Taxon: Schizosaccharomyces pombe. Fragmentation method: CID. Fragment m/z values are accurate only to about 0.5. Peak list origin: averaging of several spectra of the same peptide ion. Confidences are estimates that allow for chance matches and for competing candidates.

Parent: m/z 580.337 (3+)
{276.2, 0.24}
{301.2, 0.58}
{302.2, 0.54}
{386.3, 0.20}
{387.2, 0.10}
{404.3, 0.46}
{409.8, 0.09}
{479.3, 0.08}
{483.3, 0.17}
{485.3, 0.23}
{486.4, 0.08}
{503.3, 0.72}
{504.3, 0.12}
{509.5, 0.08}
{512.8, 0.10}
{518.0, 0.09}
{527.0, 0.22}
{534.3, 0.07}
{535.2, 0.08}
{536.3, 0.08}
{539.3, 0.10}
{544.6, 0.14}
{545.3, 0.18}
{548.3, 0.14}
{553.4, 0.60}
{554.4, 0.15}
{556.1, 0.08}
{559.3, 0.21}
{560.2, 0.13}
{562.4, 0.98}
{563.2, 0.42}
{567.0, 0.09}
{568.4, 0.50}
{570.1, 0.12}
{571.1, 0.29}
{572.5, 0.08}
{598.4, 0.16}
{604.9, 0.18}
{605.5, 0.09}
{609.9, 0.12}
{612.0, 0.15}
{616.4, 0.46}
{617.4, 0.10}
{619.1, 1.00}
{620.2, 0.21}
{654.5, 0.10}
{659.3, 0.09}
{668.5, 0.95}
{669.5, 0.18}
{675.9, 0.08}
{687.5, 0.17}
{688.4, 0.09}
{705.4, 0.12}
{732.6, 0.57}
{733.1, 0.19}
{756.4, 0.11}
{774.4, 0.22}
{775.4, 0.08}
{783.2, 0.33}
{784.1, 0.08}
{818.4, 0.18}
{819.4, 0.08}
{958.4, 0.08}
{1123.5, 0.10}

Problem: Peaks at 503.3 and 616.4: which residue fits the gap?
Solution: The gap comes to 113.1. The residue that fits is leucine or isoleucine (L/I), residue mass 113.1.

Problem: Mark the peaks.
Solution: 276.2 [y2 +TR]; 404.3 [y3 +Q]; 503.3 [y4 +V]; 616.4 [y5 +I]; 687.5 [y6 +A]; 774.4 [y7 +S]; 535.2 [b5]; 705.4 [b7 +LG]; 409.8 [b8++ +L]; 483.3 [b9++ +F]; 527.0 [b10++ +S]; 562.4 [b11++ +A]; 619.1 [b12++ +I]; 668.5 [b13++ +V]; 732.6 [b14++ +Q]; 783.2 [b15++ +T]; 485.3 [y4-H2O]; 598.4 [y5-H2O]; 756.4 [y7-H2O]; 553.4 [b11-H2O++]; 609.9 [b12-H2O++]; 518.0 [y9++ or b10-H2O++]; 486.4 [y4-H2O isotope]; 504.3 [y4 isotope]; 617.4 [y5 isotope]; 775.4 [y7 isotope]

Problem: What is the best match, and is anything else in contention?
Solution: HQIGVLGLFSAIVQTR, almost certain, 99%

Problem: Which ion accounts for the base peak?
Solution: The peak at m/z 619.1 is the ion b12++, which here means the first 12 residues (HQIGVLGLFSAI), charge 2+.

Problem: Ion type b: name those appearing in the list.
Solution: b5, b7, b8, b9, b10, b11, b12, b13, b14 and b15.